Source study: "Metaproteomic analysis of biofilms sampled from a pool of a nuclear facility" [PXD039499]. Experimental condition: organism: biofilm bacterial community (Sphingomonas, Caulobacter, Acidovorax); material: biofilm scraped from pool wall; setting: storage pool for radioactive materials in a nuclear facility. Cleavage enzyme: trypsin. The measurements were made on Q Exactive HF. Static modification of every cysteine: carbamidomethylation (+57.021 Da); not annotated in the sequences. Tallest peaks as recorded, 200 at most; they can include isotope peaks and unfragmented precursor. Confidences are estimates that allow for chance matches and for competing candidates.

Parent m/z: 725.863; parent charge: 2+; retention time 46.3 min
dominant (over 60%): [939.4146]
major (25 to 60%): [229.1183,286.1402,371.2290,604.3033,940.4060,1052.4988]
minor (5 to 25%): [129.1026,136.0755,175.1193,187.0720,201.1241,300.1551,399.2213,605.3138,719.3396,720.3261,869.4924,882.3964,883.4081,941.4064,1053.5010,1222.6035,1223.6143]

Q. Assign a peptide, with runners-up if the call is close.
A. {"VEGLIGYDSLNDR": "very high"}

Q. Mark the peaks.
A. 175.1193 [y1]; 604.3033 [y5]; 719.3396 [y6]; 882.3964 [y7]; 939.4146 [y8]; 1052.4988 [y9]; 1222.6035 [y11]; 229.1183 [b2]; 286.1402 [b3]; 399.2213 [b4]; 201.1241 [a2]; 371.2290 [a4]; 187.0720 [internal-EG]; 300.1551 [internal-EGL]; 136.0755 [imm Y]; 1053.5010 [y9 13C]; 1223.6143 [y11 13C]

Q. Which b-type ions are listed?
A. b2, b3 and b4.

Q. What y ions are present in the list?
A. y1, y5, y6, y7, y8, y9 and y11.